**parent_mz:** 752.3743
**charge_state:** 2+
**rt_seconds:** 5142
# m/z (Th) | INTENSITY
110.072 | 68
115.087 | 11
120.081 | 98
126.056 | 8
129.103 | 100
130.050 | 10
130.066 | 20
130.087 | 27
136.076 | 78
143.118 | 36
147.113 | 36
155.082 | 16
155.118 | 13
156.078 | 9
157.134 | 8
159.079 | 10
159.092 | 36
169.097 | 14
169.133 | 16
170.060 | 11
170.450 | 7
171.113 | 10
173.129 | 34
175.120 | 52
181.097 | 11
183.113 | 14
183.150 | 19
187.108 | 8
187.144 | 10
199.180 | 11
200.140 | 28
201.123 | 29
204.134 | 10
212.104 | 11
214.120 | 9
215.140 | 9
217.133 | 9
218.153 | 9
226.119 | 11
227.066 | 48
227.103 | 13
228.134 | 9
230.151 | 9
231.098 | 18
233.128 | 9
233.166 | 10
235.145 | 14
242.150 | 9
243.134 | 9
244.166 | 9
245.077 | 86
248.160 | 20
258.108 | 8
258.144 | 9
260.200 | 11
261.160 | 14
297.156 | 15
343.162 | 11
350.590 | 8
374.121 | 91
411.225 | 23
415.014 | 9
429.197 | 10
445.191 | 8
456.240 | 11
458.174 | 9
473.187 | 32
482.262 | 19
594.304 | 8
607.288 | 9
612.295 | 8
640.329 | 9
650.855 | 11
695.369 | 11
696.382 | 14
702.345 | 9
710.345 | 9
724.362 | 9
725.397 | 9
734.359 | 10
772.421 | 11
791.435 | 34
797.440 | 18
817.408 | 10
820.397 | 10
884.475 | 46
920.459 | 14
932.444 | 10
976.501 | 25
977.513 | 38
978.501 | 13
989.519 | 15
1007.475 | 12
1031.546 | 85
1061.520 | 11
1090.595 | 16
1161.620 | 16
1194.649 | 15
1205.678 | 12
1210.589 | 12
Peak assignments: 147.113 y1 +K | 248.160 y2 +T | 411.225 y3 +Y | 482.262 y4 +A | 797.440 y7 +TTL | 884.475 y8 +S | 1031.546 y9 +F | 130.050 b1 +(ac)-S | 245.077 b2 +D | 374.121 b3 +E | 473.187 b4 +V | 129.103 y1-18 | 130.087 y1-17 | 230.151 y2-18 | 227.066 b2-18 | 445.191 a4 | 120.081 immonium F | 136.076 immonium Y
Match: (ac)-SDEVFSTTLAYTK
How sure: 90%
Precursor mass error: +13.3 ppm
Share of listed intensity explained: 41%
Cleavages seen: 10 of 12
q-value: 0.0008
Source protein: Microtubule-associated protein 9 (MAP9, Q49MG5)
Protein positions: 2-14
Order not fixed by the main ion series: T7-L9

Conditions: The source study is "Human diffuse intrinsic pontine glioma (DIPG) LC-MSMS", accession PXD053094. Biological source: Homo sapiens. Whole-cell lysates of DIPG cells immunoprecipitated with anti-Flag affinity gel, eluates run on SDS-PAGE, Coomassie-stained bands excised, in-gel digested and analysed by LC-MS/MS on a Q Exactive HF; database search against human UniProt at 1% FDR. Experimental condition: material: anti-Flag immunoprecipitate from whole-cell lysate; extract: Flag affinity pull-down, SDS-PAGE gel bands. enzyme=trypsin. Mass spectrometer: Q Exactive HF. Fragmentation method: HCD.